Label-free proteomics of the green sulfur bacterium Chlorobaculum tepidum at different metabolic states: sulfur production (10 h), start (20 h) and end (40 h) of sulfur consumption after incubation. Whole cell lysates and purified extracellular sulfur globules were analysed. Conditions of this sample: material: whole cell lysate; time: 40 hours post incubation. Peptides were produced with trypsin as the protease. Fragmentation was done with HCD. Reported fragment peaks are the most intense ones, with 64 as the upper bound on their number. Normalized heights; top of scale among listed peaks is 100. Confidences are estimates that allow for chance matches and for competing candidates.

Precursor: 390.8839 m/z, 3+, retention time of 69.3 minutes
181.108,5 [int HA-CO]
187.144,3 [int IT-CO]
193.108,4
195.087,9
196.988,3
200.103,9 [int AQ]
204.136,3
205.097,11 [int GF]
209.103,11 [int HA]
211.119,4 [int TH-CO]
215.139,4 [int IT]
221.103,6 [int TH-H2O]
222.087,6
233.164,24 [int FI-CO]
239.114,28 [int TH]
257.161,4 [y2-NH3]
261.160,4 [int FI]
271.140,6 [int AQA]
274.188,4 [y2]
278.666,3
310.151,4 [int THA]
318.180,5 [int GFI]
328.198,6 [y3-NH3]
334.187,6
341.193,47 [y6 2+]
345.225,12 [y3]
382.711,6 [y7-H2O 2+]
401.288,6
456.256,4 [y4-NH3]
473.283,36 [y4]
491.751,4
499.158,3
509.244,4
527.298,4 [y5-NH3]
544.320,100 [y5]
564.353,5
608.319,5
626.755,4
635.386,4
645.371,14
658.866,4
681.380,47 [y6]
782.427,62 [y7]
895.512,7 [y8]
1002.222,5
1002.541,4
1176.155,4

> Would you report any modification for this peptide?
No modifications to list.

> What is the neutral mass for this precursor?
The neutral mass is 1169.630 Da, from (m/z − 1.00728) × 3.

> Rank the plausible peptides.
- AGFITHAQAVR | 0.99